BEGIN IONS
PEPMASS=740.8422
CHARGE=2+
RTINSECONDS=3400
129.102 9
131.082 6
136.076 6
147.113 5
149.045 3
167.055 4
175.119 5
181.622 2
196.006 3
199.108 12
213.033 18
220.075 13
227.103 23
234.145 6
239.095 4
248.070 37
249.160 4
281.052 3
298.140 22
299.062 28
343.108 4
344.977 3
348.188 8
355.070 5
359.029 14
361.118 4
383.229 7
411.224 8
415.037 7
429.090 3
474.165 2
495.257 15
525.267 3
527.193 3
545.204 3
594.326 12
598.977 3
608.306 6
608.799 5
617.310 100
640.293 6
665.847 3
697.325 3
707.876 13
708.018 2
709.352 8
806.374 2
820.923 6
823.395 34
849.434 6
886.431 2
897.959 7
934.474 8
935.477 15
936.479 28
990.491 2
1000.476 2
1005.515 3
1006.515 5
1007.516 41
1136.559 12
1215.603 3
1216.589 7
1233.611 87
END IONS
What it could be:
1) SC[Carbamidomethyl]PEAINDVFNSK (99%)
Mods: carbamidomethylation on C2 | Chemical formula: C62H97N17O23S | Intensity explained: 72% | Bond coverage: 12 of 12 | Protein match: Tetraspanin (Cd9, A0A061I020) | Protein positions: 178-190 | Organism: Cricetulus griseus | Measured neutral mass: 1479.670 Da | Order not shown by the fragments: none
Fragment matches: 147.113 (y1) | 234.145 (y2) | 348.188 (y3) | 495.257 (y4) | 594.326 (y5) | 709.352 (y6) | 823.395 (y7) | 936.479 (y8) | 1007.516 (y9) | 1136.559 (y10) | 1233.611 (y11) | 617.310 (y11^2) | 697.325 (y12^2) | 248.070 (b2) | 474.165 (b4) | 545.204 (b5) | 129.102 (y1-18) | 806.374 (y7-17) | 990.491 (y9-17) | 1215.603 (y11-18) | 1216.589 (y11-17) | 608.306 (y11-18^2) | 608.799 (y11-17^2) | 527.193 (b5-18) | 220.075 (a2) | 199.108 (internal-PE-28) | 227.103 (internal-PE) | 298.140 (internal-PEA) | 411.224 (internal-PEAI) | 525.267 (internal-PEAIN) | 640.293 (internal-PEAIND)

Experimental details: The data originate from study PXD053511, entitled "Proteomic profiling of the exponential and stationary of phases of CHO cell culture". Organism of origin: Cricetulus griseus. Sample conditions: strain: CHO-K1GS (non-antibody producing); material: cell pellet; medium: CD FortiCHO with 4 mM L-glutamine; treatment: cycloheximide before harvest; dose: 100 µg/ml for 5 min; time: 96 h (exponential phase). Peptides were generated by digestion with trypsin. The fragmentation method was HCD, and the measurements were made on Orbitrap Eclipse.